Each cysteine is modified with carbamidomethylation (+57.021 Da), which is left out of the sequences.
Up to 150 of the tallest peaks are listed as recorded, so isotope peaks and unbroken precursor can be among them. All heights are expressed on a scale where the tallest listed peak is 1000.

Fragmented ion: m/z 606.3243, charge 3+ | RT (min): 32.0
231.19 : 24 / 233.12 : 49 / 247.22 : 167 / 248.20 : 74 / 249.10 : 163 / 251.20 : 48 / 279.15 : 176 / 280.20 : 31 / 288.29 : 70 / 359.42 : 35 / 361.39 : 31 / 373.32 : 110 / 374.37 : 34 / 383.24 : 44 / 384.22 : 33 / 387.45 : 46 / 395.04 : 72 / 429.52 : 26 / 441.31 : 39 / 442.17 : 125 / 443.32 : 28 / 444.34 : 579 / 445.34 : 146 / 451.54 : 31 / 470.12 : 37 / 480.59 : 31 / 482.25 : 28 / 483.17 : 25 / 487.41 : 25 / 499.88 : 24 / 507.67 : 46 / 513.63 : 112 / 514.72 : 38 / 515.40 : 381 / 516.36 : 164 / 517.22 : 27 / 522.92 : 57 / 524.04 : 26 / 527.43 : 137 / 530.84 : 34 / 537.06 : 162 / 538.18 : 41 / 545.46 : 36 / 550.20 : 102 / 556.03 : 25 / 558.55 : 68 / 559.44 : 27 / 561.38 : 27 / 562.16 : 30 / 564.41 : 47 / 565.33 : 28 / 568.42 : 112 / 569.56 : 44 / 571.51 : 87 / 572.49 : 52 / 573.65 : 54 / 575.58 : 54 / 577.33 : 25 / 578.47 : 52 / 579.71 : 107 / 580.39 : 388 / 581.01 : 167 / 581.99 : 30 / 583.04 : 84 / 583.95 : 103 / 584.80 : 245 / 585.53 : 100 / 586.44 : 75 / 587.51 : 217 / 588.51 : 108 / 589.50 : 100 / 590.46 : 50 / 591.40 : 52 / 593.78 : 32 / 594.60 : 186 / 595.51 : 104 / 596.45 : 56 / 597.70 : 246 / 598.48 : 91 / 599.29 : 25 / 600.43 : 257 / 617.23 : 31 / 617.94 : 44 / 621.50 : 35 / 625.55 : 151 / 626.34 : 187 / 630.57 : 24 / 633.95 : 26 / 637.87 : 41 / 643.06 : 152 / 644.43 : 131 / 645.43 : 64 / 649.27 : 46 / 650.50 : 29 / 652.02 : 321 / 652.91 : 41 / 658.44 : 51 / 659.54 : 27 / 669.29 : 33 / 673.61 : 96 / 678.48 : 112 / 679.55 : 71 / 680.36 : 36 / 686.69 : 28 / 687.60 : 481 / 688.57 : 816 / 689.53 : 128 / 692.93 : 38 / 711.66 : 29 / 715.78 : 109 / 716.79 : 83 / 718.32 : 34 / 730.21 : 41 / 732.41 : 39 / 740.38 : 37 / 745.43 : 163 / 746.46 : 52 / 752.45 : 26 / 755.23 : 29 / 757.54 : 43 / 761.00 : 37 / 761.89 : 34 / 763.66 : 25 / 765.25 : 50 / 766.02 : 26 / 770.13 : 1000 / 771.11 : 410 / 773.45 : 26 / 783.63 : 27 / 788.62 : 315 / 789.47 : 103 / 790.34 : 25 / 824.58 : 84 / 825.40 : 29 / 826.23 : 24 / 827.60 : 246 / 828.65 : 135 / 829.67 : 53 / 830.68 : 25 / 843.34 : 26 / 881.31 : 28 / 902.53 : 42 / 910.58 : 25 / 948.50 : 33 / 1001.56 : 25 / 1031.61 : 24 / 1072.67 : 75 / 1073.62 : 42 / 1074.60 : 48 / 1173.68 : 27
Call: YDYPLHLGITEAGVLR, probability 0.99
PTMs: none; Theoretical neutral mass: 1815.9519 Da; Mass error: -0.5 ppm; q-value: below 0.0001; From protein: 4-hydroxy-3-methylbut-2-en-1-yl diphosphate synthase (flavodoxin) (ispG, A0AAC9QVH3); Taxon: Eubacterium limosum; Stretches of unproven order: P4-L7, G8-I9, L15-R16
Fragment matches:
279.15 → b2
288.29 → y2
373.32 → y7 2+
442.17 → b3
443.32 → b3 isotope
444.34 → y4
445.34 → y4 isotope
515.40 → y5
516.36 → y5 isotope
537.06 → b9 2+
587.51 → b10 2+
600.43 → prec-H2O 3+
643.06 → b11-H2O 2+
644.43 → y6
645.43 → y6 isotope
652.02 → b11 2+
678.48 → b12-H2O 2+
687.60 → b12 2+
688.57 → y13 2+
715.78 → b13 2+
745.43 → y7
746.46 → y7 isotope
770.13 → y14 2+
827.60 → y15 2+
902.53 → b7
1072.67 → b9
1073.62 → b9 isotope
1173.68 → b10

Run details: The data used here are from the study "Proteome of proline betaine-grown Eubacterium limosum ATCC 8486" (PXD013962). Organism of origin: Eubacterium limosum. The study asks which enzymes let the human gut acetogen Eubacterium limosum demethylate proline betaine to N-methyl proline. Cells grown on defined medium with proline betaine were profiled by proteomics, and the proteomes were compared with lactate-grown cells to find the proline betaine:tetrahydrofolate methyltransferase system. The sample: strain: ATCC 8486; material: cells; medium: defined medium with 50 mM proline betaine; treatment: growth substrate proline betaine. Enzyme used for proteolysis: trypsin. Instrument of acquisition: Orbitrap Fusion. Fragments were measured at unit resolution, so match them within 0.5 m/z.